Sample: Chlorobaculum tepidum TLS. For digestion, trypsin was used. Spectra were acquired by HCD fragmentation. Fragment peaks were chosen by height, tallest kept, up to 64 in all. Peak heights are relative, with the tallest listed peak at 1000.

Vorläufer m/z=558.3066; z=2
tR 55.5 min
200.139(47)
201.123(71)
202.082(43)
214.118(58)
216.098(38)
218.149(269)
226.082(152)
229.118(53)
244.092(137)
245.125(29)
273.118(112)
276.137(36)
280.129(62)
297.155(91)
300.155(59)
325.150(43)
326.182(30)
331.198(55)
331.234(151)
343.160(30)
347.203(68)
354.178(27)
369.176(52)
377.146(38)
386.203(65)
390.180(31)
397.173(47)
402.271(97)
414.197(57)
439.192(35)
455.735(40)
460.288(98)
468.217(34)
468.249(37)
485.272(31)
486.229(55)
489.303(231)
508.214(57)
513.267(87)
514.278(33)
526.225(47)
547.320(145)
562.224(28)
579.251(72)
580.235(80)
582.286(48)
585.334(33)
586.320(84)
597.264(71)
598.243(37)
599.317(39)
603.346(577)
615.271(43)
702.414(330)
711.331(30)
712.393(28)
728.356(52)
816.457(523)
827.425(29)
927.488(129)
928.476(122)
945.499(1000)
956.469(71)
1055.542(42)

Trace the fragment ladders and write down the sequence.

With a charge of 2+, the precursor at m/z 558.3066 amounts to 1114.599 Da as a neutral molecule.

In the y series, reading runs from the C-terminus and begins at water plus a proton (19.018):
y2 218.149: +199.131 = tentatively A + K, order unknown
y3 331.234: +113.085 = L/I
y4 402.271: +71.037 = A
y5 489.303: +87.032 = S
y6 603.346: +114.043 = N
y7 702.414: +99.068 = V
y8 816.457: +114.043 = N
y9 945.499: +129.042 = E
MH+ - last y ion: 170.11 = tentatively A + V, or G + L/I, order unknown

b series | from N-terminus | start H+ (1.007):
b(n) 300.155: +299.148 = tentatively L/I + W, order unknown
b(n) 414.197: +114.042 = N
b(n) 513.267: +99.070 = V

These steps get as far as [170.11]ENVNSAL[199.131], leaving the gaps open. L is written for L/I.

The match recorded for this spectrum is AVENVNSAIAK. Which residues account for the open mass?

170.11: AV, 170.106 by calculation
199.131: AK, 199.132 by calculation
Total: 1114.598 Da calculated, 1114.599 Da from the precursor.

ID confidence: confident, 99%
What each peak is:
200.139 → y2-H2O
201.123 → y2-NH3
202.082 → internal NS
214.118 → internal NV
216.098 → internal EN-CO
218.149 → y2
226.082 → internal EN-H2O
229.118 → internal VE
244.092 → internal EN
273.118 → internal NSA
300.155 → b3
325.150 → internal VEN-H2O
331.234 → y3
343.160 → internal VEN
386.203 → a4
397.173 → b4-NH3
402.271 → y4
414.197 → b4
485.272 → a5
489.303 → y5
513.267 → b5
514.278 → y10-NH3++
585.334 → y6-H2O
586.320 → y6-NH3
603.346 → y6
702.414 → y7
816.457 → y8
927.488 → y9-H2O
928.476 → y9-NH3
945.499 → y9
Probable co-eluting peptide: M(ox)KNPDEDNYSITAR (3+, m/z 557.25): b2 276.137, y3 347.203, b3 390.180, y4 460.288, y5 547.320